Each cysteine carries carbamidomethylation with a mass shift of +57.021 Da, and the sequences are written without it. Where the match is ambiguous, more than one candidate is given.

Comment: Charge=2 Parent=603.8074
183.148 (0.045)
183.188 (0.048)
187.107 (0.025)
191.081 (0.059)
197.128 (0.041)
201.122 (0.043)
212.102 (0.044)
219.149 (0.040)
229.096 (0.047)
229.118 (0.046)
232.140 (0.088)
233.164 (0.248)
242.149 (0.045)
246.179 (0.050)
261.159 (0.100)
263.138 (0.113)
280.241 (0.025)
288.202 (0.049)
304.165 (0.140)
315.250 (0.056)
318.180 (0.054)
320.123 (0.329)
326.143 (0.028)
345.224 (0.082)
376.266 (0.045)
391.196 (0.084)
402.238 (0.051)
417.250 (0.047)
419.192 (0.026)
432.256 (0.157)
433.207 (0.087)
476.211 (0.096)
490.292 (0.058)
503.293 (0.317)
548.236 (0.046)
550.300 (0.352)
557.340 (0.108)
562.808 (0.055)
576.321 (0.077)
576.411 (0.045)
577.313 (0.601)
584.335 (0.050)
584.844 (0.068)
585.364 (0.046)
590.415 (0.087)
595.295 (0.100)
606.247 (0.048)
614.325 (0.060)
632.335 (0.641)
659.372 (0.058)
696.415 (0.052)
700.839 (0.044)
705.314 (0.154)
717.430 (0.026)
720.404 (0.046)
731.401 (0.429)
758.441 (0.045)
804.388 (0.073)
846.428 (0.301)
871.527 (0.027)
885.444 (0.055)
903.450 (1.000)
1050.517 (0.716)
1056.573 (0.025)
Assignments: internal SL 201.122, internal VE 229.118, y2 232.140, b2 304.165, internal FGD 320.123, y3 345.224, internal FGDV 419.192, y4 432.256, b4 476.211, y5 503.293, precursor-NH3^2+ 595.295, y6-H2O 614.325, y6 632.335, y7 731.401, y8 846.428, y9-H2O 885.444, y9 903.450, y10 1050.517
Candidate: (+43.01)-LFGDVEASLGR (99%)
Modified residues: carbamylation on the N-terminus
Calculated monoisotopic mass: 1205.6041 Da
Error: -3.2 ppm
Intensity explained: 56%
Backbone bonds with an ion: 9 of 10
Protein: Conserved oligomeric Golgi complex subunit 8 (COG8, Q96MW5)
Location: 103-113
Neutral mass: 1205.600 Da

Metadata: Sample species: Homo sapiens. Recorded for this sample: strain: BT-474; material: cultured breast cancer cells; extract: full proteome, hydrophilic strong anion exchange fractionation; fraction: 11. Proteolysis was carried out with trypsin. How were the ions fragmented? By HCD.